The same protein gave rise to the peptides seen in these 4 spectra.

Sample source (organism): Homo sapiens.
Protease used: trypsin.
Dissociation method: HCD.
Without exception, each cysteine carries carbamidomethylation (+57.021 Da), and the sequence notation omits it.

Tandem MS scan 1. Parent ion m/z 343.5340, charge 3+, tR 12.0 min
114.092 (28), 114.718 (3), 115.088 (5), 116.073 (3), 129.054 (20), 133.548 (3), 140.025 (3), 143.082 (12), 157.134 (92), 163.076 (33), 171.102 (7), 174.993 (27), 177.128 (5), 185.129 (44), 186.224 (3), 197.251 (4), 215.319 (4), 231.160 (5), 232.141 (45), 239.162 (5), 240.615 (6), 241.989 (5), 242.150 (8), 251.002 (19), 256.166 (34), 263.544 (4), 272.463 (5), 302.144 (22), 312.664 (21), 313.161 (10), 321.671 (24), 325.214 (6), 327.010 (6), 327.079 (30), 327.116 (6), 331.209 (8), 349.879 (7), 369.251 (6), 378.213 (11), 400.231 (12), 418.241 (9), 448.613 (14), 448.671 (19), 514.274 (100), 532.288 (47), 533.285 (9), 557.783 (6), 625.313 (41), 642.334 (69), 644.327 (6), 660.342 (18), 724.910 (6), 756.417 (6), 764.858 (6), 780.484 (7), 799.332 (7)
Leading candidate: LAALQNSVGR (secure)
Labelled peaks:
114.092 28 ?
114.718 3 ?
115.088 5 int AA-CO
116.073 3 ?
129.054 20 ?
133.548 3 ?
140.025 3 ?
143.082 12 int AA
157.134 92 a2
163.076 33 ?
171.102 7 ?
174.993 27 ?
177.128 5 ?
185.129 44 b2
186.224 3 ?
197.251 4 ?
215.319 4 ?
231.160 5 ?
232.141 45 y2
239.162 5 ?
240.615 6 ?
241.989 5 ?
242.150 8 int LQ
251.002 19 ?
256.166 34 b3
263.544 4 ?
272.463 5 ?
302.144 22 ?
312.664 21 ?
313.161 10 ?
321.671 24 y6-H2O(2+)
325.214 6 ?
327.010 6 ?
327.079 30 ?
327.116 6 ?
331.209 8 y3
349.879 7 ?
369.251 6 b4
378.213 11 y7-H2O(2+)
400.231 12 y4-H2O
418.241 9 y4
448.613 14 ?
448.671 19 ?
514.274 100 y5-H2O
532.288 47 y5
533.285 9 ?
557.783 6 ?
625.313 41 ?
642.334 69 y6-H2O
644.327 6 ?
660.342 18 y6
724.910 6 ?
756.417 6 ?
764.858 6 ?
780.484 7 ?
799.332 7 ?

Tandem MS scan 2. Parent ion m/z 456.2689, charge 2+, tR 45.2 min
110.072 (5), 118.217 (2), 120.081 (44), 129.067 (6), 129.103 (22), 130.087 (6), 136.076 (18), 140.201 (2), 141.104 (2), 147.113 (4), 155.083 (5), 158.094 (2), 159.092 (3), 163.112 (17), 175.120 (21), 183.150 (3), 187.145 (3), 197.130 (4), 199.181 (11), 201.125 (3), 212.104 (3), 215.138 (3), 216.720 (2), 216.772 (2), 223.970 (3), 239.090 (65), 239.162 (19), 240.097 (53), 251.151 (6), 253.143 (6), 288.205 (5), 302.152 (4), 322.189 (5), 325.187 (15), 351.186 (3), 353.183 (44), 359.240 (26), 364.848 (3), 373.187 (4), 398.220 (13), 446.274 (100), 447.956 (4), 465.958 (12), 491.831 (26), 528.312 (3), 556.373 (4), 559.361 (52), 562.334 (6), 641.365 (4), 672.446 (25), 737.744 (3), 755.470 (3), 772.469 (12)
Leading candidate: (pyro)-QQLLSAIR (secure)
Labelled peaks:
110.072 5 ?
118.217 2 ?
120.081 44 ?
129.067 6 ?
129.103 22 ?
130.087 6 ?
136.076 18 ?
140.201 2 ?
141.104 2 ?
147.113 4 ?
155.083 5 ?
158.094 2 y1-NH3
159.092 3 ?
163.112 17 ?
175.120 21 y1
183.150 3 ?
187.145 3 ?
197.130 4 ?
199.181 11 ?
201.125 3 int LS
212.104 3 a2
215.138 3 ?
216.720 2 ?
216.772 2 ?
223.970 3 ?
239.090 65 ?
239.162 19 ?
240.097 53 b2
251.151 6 ?
253.143 6 ?
288.205 5 y2
302.152 4 ?
322.189 5 ?
325.187 15 a3
351.186 3 ?
353.183 44 b3
359.240 26 y3
364.848 3 ?
373.187 4 ?
398.220 13 ?
446.274 100 y4
447.956 4 ?
465.958 12 ?
491.831 26 ?
528.312 3 ?
556.373 4 ?
559.361 52 y5
562.334 6 ?
641.365 4 ?
672.446 25 y6
737.744 3 ?
755.470 3 ?
772.469 12 ?

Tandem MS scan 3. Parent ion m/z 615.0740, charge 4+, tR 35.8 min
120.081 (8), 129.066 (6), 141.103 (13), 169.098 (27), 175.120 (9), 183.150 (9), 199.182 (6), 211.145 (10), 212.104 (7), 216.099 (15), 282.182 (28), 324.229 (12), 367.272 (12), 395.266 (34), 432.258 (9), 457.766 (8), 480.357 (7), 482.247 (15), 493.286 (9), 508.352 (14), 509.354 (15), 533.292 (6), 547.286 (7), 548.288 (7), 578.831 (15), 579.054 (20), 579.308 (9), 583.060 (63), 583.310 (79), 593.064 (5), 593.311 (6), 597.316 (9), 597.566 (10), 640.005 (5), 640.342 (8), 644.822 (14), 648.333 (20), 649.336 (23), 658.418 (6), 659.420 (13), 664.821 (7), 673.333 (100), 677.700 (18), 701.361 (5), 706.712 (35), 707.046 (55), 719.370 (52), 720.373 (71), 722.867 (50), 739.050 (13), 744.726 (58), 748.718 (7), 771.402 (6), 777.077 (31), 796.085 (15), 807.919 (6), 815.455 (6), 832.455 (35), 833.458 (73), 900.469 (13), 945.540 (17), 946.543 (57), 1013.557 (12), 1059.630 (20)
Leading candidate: AGPNSLRFGIVGGNSRGHFVMQR (secure)
Labelled peaks:
120.081 8 imm(F)
129.066 6 b2
141.103 13 ?
169.098 27 ?
175.120 9 y1
183.150 9 ?
199.182 6 ?
211.145 10 ?
212.104 7 ?
216.099 15 ?
282.182 28 ?
324.229 12 ?
367.272 12 ?
395.266 34 ?
432.258 9 ?
457.766 8 ?
480.357 7 ?
482.247 15 y13(3+)
493.286 9 ?
508.352 14 ?
509.354 15 ?
533.292 6 y4
547.286 7 ?
548.288 7 ?
578.831 15 ?
579.054 20 ?
579.308 9 ?
583.060 63 y21(4+)
583.310 79 y21(4+) 13C
593.064 5 ?
593.311 6 b18(3+)
597.316 9 y22(4+)
597.566 10 y22(4+) 13C
640.005 5 y17(3+)
640.342 8 y17(3+) 13C
644.822 14 y11(2+)
648.333 20 ?
649.336 23 ?
658.418 6 ?
659.420 13 ?
664.821 7 y12-NH3(2+)
673.333 100 y12(2+)
677.700 18 y18(3+)
701.361 5 ?
706.712 35 y19(3+)
707.046 55 y19(3+) 13C
719.370 52 ?
720.373 71 ?
722.867 50 y13(2+)
739.050 13 ?
744.726 58 y20(3+)
748.718 7 ?
771.402 6 ?
777.077 31 y21(3+)
796.085 15 y22(3+)
807.919 6 y15(2+)
815.455 6 ?
832.455 35 ?
833.458 73 ?
900.469 13 b9
945.540 17 ?
946.543 57 ?
1013.557 12 b10
1059.630 20 ?

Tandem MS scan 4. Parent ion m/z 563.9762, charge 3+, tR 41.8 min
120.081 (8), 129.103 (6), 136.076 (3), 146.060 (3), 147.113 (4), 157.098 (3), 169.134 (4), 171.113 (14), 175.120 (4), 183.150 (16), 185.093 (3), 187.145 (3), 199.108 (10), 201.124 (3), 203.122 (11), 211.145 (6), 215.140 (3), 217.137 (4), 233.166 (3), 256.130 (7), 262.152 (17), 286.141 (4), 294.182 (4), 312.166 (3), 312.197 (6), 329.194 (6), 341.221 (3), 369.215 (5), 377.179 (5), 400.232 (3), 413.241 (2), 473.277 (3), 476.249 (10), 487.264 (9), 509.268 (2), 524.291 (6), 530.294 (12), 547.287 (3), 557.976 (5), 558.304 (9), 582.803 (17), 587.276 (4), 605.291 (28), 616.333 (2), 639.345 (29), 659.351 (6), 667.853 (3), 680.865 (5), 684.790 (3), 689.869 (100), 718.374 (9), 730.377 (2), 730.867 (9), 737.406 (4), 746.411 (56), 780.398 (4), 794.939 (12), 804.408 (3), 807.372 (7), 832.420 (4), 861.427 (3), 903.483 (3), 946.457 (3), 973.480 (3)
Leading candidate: TPITLFRMATASAPGR (secure)
Labelled peaks:
120.081 8 imm(F)
129.103 6 ?
136.076 3 ?
146.060 3 ?
147.113 4 ?
157.098 3 ?
169.134 4 ?
171.113 14 a2
175.120 4 y1
183.150 16 int PI-CO
185.093 3 ?
187.145 3 int IT-CO
199.108 10 b2
201.124 3 ?
203.122 11 ?
211.145 6 int PI
215.140 3 int IT
217.137 4 ?
233.166 3 ?
256.130 7 int SAP
262.152 17 ?
286.141 4 ?
294.182 4 b3-H2O
312.166 3 y3-NH3
312.197 6 b3
329.194 6 y3
341.221 3 ?
369.215 5 ?
377.179 5 ?
400.232 3 y4
413.241 2 b4
473.277 3 ?
476.249 10 ?
487.264 9 y5
509.268 2 y10(2+)
524.291 6 ?
530.294 12 y15(3+)
547.287 3 ?
557.976 5 prec-H2O(3+)
558.304 9 y6
582.803 17 y11(2+)
587.276 4 ?
605.291 28 ?
616.333 2 ?
639.345 29 y12(2+)
659.351 6 y7
667.853 3 ?
680.865 5 y13-H2O(2+)
684.790 3 ?
689.869 100 y13(2+)
718.374 9 ?
730.377 2 ?
730.867 9 ?
737.406 4 y14-H2O(2+)
746.411 56 y14(2+)
780.398 4 ?
794.939 12 y15(2+)
804.408 3 ?
807.372 7 ?
832.420 4 ?
861.427 3 y9
903.483 3 ?
946.457 3 ?
973.480 3 ?

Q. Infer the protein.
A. Fibulin-7 (FBLN7, Q53RD9).

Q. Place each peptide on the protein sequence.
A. QQLLSAIR (31-38), LAALQNSVGR (62-71), TPITLFRMATASAPGR (350-365), AGPNSLRFGIVGGNSRGHFVMQR (366-388).

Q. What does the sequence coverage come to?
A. Coverage: 57 of 439 residues, 13%.